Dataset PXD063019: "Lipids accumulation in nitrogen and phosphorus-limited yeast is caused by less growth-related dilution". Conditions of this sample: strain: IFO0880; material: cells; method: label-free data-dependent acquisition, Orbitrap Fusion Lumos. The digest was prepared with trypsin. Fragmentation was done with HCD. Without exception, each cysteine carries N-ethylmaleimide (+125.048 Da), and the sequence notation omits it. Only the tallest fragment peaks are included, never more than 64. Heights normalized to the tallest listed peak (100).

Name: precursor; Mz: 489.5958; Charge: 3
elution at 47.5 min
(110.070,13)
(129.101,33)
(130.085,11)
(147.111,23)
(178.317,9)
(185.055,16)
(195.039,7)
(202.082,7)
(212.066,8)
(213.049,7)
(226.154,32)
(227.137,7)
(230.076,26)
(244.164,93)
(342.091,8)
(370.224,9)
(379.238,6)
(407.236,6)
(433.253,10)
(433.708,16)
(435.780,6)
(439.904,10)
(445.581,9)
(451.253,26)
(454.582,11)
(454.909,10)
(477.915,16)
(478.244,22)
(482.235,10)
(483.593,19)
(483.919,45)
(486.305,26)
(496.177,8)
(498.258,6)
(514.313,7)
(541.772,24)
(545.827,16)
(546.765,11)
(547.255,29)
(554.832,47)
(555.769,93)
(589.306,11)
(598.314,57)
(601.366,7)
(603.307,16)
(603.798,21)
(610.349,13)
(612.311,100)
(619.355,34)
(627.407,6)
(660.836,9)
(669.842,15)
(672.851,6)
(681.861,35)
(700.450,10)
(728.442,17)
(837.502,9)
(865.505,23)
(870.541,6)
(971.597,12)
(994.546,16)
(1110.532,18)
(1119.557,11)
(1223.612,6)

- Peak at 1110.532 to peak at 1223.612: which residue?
  Between the peaks lies a gap of 113.080, matching leucine or isoleucine (L/I), for which the residue mass is 113.084.

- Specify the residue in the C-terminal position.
  Lysine, i.e. K.

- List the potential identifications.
  DNEHTIRPFIPK
ID confidence: 0.99

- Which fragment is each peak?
  110.070 = immonium H, 129.101 = y1-18, 130.085 = y1-17, 147.111 = y1, 202.082 = a2, 212.066 = b2-18, 213.049 = b2-17, 226.154 = y2-18, 227.137 = y2-17, 230.076 = b2, 244.164 = y2, 342.091 = b3-17, 370.224 = y9^3, 379.238 = y6^2, 433.708 = b7^2, 435.780 = y7^2, 451.253 = y11^3, 482.235 = b8^2, 483.593 = p-18^3, 483.919 = p-17^3, 486.305 = y8^2, 496.177 = b4, 514.313 = internal IRPF, 545.827 = y9-18^2, 546.765 = b9-18^2, 547.255 = b9-17^2, 554.832 = y9^2, 555.769 = b9^2, 601.366 = y5, 603.307 = b10-18^2, 603.798 = b10-17^2, 610.349 = y10-18^2, 612.311 = b10^2, 619.355 = y10^2, 660.836 = b11^2, 870.541 = y7, 971.597 = y8, 1110.532 = b9, 1223.612 = b10